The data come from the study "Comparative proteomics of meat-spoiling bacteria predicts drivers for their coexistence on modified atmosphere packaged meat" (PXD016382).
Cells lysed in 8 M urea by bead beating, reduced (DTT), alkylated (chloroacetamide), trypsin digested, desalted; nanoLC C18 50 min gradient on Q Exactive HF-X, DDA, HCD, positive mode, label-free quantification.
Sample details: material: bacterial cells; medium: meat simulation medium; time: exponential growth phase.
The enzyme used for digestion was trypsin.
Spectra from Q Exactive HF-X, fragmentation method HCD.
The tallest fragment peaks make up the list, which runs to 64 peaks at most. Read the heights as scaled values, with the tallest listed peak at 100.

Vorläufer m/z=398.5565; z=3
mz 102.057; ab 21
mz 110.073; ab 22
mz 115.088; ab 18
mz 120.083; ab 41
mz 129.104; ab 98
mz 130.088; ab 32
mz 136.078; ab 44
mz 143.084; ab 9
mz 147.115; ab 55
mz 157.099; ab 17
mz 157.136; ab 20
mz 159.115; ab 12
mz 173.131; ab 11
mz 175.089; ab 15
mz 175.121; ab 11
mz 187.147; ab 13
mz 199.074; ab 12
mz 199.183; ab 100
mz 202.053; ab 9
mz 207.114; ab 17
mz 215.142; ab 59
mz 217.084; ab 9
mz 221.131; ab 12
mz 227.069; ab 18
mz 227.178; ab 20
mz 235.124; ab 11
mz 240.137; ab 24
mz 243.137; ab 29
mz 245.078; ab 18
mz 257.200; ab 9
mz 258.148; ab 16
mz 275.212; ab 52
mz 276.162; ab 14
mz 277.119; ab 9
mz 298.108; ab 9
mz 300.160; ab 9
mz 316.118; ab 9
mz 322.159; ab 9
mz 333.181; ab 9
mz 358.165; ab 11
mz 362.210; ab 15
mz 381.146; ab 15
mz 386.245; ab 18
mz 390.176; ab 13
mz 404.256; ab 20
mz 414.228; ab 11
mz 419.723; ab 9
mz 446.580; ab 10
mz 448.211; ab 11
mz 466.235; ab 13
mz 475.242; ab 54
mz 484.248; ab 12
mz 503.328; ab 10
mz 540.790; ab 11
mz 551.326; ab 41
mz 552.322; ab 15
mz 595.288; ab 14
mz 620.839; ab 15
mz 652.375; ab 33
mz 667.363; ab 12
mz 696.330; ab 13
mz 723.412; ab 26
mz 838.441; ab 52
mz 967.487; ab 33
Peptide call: IIEDATFEKK (prob. 99%)
Modified residues: none; Calculated monoisotopic mass: 1192.6340 Da; Precursor mass error: +11.5 ppm; Bond coverage: 9 of 9; Protein's organism: Leuconostoc gasicomitatum; Observed mass: 1192.648 Da; Stretches of unproven order: none
Peak assignments: immonium E (102.057) | immonium F (120.083) | y1-H2O (129.104) | y1-NH3 (130.088) | y1 (147.115) | a2 (199.183) | int. IE-CO (215.142) | int. ED-CO (217.084) | int. ED-H2O (227.069) | b2 (227.178) | int. EK-H2O (240.137) | int. IE (243.137) | int. ED (245.078) | y2-H2O (257.200) | int. EK (258.148) | y2 (275.212) | int. EDA-H2O (298.108) | int. EDA (316.118) | int. IED (358.165) | y6²⁺ (362.210) | y3-H2O (386.245) | y3 (404.256) | y7²⁺ (419.723) | y8-H2O²⁺ (475.242) | y8²⁺ (484.248) | y9²⁺ (540.790) | y4 (551.326) | y5 (652.375) | y6 (723.412) | y7 (838.441) | y8 (967.487)